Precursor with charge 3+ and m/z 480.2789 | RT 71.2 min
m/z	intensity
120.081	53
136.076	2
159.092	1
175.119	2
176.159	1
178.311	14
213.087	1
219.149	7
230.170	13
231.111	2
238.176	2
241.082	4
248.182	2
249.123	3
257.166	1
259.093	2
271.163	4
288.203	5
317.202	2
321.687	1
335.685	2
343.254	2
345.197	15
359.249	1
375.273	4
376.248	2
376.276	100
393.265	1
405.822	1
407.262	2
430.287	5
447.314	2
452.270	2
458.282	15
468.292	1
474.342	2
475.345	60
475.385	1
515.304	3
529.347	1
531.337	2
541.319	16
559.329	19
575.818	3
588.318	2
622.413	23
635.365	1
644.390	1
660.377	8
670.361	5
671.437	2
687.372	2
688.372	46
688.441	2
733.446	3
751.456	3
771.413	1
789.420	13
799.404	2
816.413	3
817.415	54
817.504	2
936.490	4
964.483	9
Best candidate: [TMT6plex]-DLTEEFVK[TMT6plex] (99%)
Modified residues: a TMT 6/10/11-plex tag on the N-terminus and a TMT 6/10/11-plex tag on K8; Elemental formula: C60[13C]8H109N11[15N]2O20; Intensity explained: 84%; Cleavages seen: 7 of 7; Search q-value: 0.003; Neutral mass: 1437.815 Da
Ions assigned: 120.08 is F immonium; 230.17 is whole tag; 238.18 is y2++; 241.08 is int(EE-H2O); 259.09 is int(EE); 317.20 is a1; 345.20 is b1; 359.25 is y1-NH3; 376.28 is y1; 430.29 is a2; 458.28 is b2; 475.35 is y2; 531.34 is a3; 541.32 is b3-H2O; 559.33 is b3; 622.41 is y3; 660.38 is a4; 670.36 is b4-H2O; 688.37 is b4; 733.45 is y4-H2O; 751.46 is y4; 789.42 is a5; 799.40 is b5-H2O; 817.42 is b5; 936.49 is a6; 964.48 is b6

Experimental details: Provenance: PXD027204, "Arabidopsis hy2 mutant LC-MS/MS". The specimen is from Arabidopsis thaliana. Recorded for this sample: strain: Col-4; material: seedlings; genotype: wild type; medium: half-strength Murashige and Skoog, 1% sucrose, agar; fraction: 5. Peptides were produced with trypsin as the protease. Spectra from Orbitrap Fusion Lumos, fragmentation method HCD.